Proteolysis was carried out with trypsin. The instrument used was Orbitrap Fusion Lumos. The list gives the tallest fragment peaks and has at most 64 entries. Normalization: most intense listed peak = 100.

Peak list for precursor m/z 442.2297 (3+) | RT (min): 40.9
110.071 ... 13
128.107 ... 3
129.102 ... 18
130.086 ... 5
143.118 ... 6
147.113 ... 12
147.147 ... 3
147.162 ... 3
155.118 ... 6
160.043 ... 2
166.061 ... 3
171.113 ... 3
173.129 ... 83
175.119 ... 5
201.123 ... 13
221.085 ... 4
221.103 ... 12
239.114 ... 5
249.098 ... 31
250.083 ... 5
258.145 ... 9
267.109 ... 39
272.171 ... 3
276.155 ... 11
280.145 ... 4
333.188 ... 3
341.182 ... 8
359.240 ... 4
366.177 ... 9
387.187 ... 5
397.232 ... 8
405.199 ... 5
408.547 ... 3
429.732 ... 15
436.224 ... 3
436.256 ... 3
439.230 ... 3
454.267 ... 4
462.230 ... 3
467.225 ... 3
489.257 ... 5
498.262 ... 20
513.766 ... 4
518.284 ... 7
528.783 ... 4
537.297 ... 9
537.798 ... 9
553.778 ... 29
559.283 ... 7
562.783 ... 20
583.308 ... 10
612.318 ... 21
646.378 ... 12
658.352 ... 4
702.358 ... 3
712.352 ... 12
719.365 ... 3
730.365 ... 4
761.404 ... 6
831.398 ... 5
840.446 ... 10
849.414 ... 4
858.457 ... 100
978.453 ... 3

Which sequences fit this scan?
TVEHPDKLEEK
Certainty: very strong, 99%

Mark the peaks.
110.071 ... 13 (imm. H)
128.107 ... 3 (?)
129.102 ... 18 (y1-H2O)
130.086 ... 5 (y1-NH3)
143.118 ... 6 (?)
147.113 ... 12 (y1)
147.147 ... 3 (?)
147.162 ... 3 (?)
155.118 ... 6 (?)
160.043 ... 2 (?)
166.061 ... 3 (?)
171.113 ... 3 (?)
173.129 ... 83 (a2)
175.119 ... 5 (?)
201.123 ... 13 (b2)
221.085 ... 4 (?)
221.103 ... 12 (?)
239.114 ... 5 (int(EH-CO))
249.098 ... 31 (int(EH-H2O))
250.083 ... 5 (?)
258.145 ... 9 (y2-H2O)
267.109 ... 39 (int(EH))
272.171 ... 3 (?)
276.155 ... 11 (y2)
280.145 ... 4 (?)
333.188 ... 3 (?)
341.182 ... 8 (int(PDK))
359.240 ... 4 (?)
366.177 ... 9 (int(VEH))
387.187 ... 5 (y3-H2O)
397.232 ... 8 (?)
405.199 ... 5 (y3)
408.547 ... 3 (y10+++)
429.732 ... 15 (y7++)
436.224 ... 3 (prec-H2O+++)
436.256 ... 3 (?)
439.230 ... 3 (a4)
454.267 ... 4 (int(PDKL))
462.230 ... 3 (?)
467.225 ... 3 (b4)
489.257 ... 5 (y8-H2O++)
498.262 ... 20 (y8++)
513.766 ... 4 (?)
518.284 ... 7 (y4)
528.783 ... 4 (?)
537.297 ... 9 (?)
537.798 ... 9 (?)
553.778 ... 29 (y9-H2O++)
559.283 ... 7 (?)
562.783 ... 20 (y9++)
583.308 ... 10 (int(PDKLE))
612.318 ... 21 (y10++)
646.378 ... 12 (y5)
658.352 ... 4 (?)
702.358 ... 3 (?)
712.352 ... 12 (int(PDKLEE))
719.365 ... 3 (?)
730.365 ... 4 (?)
761.404 ... 6 (y6)
831.398 ... 5 (?)
840.446 ... 10 (y7-H2O)
849.414 ... 4 (?)
858.457 ... 100 (y7)
978.453 ... 3 (?)